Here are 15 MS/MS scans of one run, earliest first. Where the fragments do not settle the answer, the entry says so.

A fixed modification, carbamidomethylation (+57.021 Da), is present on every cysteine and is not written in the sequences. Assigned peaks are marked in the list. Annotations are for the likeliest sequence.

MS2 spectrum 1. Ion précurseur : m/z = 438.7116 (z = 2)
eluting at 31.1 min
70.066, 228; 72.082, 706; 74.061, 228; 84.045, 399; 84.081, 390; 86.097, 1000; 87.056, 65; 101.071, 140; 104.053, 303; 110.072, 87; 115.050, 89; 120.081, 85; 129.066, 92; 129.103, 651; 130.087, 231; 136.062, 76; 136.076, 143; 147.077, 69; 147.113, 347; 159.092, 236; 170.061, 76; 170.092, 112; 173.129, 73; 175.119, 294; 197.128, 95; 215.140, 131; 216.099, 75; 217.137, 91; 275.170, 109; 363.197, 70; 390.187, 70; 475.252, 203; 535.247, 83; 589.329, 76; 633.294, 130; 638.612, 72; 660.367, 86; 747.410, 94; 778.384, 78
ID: unidentified

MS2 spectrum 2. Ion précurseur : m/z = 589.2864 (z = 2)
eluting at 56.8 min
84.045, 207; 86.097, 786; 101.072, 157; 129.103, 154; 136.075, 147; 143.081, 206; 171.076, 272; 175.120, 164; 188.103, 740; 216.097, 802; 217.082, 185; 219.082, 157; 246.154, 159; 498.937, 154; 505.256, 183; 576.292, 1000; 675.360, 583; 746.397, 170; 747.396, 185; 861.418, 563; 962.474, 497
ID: none found

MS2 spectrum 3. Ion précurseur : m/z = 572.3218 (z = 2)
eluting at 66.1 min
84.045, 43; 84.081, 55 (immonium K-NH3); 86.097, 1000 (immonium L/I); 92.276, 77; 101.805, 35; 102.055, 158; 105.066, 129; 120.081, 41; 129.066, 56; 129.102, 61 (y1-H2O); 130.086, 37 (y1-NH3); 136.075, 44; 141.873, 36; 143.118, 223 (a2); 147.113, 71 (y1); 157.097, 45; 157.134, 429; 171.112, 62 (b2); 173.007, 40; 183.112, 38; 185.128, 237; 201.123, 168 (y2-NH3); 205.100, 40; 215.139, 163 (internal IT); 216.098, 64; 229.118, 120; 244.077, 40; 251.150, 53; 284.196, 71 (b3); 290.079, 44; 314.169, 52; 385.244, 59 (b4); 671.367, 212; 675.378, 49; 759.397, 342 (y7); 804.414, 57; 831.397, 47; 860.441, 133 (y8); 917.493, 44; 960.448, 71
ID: LGITSPNDKAK
Estimated confidence: 0.60
Competing matches: none in contention

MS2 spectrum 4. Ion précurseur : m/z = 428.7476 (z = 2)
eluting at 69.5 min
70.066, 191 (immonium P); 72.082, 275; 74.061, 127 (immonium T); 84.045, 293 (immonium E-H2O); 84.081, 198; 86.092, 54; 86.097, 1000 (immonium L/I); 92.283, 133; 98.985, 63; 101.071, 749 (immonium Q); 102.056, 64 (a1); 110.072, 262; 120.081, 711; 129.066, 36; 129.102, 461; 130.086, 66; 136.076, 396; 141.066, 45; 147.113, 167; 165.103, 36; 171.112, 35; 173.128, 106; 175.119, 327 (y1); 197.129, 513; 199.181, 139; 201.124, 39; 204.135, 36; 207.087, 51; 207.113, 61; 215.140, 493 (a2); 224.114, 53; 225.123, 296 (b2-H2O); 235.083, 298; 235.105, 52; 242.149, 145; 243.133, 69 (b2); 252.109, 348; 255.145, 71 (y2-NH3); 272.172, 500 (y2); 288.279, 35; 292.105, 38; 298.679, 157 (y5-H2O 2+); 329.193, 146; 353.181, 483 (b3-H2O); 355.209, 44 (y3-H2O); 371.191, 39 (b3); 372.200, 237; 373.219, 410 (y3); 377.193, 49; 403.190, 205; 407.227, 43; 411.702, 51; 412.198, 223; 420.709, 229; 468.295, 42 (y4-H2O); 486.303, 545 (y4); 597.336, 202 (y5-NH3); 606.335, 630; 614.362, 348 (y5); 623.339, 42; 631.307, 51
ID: ELQLTPR
Estimated confidence: 0.85
Competing matches: none in contention

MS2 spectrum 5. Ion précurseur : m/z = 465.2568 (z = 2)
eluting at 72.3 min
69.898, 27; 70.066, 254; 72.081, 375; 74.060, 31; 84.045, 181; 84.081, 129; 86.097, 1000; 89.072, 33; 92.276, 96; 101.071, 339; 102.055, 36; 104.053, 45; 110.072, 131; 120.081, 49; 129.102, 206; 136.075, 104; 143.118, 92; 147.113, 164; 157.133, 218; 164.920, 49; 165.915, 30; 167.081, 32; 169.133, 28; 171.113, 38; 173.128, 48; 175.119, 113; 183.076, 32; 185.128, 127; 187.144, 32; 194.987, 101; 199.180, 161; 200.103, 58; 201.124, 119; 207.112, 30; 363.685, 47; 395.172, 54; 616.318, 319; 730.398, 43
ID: unknown

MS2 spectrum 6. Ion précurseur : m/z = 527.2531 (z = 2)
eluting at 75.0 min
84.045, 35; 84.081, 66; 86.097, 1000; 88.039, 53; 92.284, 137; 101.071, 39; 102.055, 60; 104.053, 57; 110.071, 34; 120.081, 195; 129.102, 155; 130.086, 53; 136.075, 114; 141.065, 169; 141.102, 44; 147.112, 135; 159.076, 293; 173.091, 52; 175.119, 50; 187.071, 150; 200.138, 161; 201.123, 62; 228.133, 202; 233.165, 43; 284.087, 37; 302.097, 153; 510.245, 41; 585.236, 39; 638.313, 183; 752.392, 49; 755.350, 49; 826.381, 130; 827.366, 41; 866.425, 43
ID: no reliable match

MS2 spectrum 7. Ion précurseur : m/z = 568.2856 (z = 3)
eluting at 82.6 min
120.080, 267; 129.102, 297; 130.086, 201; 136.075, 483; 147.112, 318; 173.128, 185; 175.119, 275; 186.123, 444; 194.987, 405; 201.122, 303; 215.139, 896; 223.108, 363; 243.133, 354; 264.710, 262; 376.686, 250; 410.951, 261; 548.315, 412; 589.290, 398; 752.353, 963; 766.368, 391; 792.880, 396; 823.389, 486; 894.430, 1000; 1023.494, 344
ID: unidentified

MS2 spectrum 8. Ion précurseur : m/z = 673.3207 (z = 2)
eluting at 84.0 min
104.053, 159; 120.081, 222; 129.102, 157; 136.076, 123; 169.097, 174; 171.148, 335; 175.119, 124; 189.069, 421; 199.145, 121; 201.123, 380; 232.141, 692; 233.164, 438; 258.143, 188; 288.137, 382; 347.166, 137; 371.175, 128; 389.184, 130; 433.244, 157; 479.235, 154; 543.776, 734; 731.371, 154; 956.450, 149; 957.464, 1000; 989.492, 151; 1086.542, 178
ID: unknown

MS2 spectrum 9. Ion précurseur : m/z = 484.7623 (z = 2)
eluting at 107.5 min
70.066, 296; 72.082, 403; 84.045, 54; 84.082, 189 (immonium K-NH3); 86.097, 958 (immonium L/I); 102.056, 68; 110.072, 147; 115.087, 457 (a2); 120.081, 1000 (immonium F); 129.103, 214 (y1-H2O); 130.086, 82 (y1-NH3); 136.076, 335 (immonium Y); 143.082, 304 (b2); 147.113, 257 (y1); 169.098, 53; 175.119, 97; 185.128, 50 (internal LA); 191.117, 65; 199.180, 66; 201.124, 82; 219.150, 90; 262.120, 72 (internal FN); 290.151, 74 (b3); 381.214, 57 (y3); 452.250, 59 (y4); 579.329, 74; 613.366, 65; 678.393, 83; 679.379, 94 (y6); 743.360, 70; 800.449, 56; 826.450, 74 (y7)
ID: AAFNLAAYK
Estimated confidence: 0.80
Competing matches: none in contention

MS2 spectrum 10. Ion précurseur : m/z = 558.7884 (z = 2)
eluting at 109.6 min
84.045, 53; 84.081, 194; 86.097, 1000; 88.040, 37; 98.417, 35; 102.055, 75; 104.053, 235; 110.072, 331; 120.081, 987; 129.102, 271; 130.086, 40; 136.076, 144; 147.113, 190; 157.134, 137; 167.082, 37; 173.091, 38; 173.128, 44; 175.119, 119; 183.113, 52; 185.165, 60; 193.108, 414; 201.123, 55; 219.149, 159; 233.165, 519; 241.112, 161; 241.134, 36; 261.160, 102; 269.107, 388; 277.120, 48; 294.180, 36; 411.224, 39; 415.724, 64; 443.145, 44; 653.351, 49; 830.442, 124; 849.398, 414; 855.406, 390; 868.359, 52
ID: unidentified

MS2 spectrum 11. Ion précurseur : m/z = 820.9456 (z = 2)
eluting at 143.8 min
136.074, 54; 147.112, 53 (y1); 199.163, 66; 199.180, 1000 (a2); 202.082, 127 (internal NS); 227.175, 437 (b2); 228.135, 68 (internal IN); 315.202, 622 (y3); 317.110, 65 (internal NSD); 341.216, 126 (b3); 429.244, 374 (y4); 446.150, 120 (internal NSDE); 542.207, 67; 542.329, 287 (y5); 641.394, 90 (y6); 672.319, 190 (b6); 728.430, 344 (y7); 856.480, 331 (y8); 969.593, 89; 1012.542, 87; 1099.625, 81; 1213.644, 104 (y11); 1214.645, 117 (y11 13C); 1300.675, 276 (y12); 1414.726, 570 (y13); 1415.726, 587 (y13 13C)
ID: IINSDEIQSVLNPAK
Estimated confidence: 0.99
Competing matches: none in contention

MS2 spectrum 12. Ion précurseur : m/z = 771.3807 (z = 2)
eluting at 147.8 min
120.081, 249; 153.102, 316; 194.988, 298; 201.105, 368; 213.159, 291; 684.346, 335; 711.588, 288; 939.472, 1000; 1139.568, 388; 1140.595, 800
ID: not identified

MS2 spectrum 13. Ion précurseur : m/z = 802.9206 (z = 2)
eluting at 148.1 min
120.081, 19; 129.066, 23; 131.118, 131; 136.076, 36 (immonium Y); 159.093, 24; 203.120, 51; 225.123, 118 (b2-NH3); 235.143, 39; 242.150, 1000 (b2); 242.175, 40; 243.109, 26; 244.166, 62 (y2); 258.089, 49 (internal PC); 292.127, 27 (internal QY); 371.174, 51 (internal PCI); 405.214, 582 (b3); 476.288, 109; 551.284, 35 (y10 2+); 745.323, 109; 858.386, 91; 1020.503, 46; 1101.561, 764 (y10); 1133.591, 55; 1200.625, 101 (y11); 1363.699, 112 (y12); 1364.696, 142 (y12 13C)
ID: LQYVPCISTADLPK
Estimated confidence: 0.85
Competing matches: none in contention

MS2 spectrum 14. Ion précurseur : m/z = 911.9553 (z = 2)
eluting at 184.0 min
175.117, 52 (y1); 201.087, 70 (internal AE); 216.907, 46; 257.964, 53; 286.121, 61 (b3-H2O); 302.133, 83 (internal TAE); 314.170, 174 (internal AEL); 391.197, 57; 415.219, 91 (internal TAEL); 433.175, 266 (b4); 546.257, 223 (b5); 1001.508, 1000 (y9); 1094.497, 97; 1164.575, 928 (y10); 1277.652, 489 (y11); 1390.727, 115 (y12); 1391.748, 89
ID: MTAELIYPVAIEEGMR
Estimated confidence: 0.90
Competing matches: none in contention

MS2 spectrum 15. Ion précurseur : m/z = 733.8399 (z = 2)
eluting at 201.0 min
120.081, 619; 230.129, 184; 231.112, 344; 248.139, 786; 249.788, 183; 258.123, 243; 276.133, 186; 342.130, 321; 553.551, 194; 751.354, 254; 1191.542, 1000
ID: not identified

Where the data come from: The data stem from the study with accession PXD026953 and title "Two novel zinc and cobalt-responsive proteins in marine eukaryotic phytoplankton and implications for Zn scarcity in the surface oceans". Sample details: organism: Thalassiosira pseudonana; strain: CCMP1335; material: whole cells; treatment: zinc added (no cobalt); time: log phase; medium: EDTA-buffered trace metal seawater medium. For digestion, trypsin was used. The peptides were measured on Q Exactive.